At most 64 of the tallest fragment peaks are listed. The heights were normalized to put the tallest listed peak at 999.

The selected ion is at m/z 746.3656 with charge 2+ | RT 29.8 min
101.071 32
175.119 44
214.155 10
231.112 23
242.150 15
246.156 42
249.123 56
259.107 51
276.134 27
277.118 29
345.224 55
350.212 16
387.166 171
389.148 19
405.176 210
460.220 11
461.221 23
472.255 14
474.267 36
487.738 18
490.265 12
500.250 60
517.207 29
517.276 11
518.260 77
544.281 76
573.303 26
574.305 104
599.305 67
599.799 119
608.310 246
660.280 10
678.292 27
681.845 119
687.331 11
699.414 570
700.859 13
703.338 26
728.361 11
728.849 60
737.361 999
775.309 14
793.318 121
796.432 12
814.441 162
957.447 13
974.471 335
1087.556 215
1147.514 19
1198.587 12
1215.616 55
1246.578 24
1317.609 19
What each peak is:
737.361  prec-H2O++
699.414  y6
974.471  y8
608.310  y10++
1087.556  y9
405.176  b3
387.166  b3-H2O
814.441  y7
793.318  b6
681.845  y11++
599.799  y10-NH3++
518.260  b4
544.281  y9++
599.305  y10-H2O++
500.250  b4-H2O
249.123  a2
345.224  y3
1215.616  y10
259.107  b2-H2O
175.119  y1
246.156  y2
474.267  y4
101.071  Imm-Q
517.207  internal QLC(cam)D
277.118  b2
678.292  b5
276.134  internal FQ
1246.578  b10
1317.609  b11
389.148  internal LC(cam)D
1147.514  b9
487.738  y8++
350.212  y6++
242.150  internal QL
775.309  b6-H2O
957.447  y8-NH3
796.432  y7-H2O
490.265  a4
1198.587  y10-NH3
214.155  internal QL-CO
660.280  b5-H2O
Candidates, best first:
1) EFQLC(cam)DPKEVAR, 99%
Calculated mass: 1490.7188 Da | Precursor mass error: -1.4 ppm | Matched intensity: 93% | Residues the ladder does not order: P7-K8

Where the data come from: Conditions of this sample: run type: standard. Fragmentation | HCD. These are synthetic peptides, not a digest.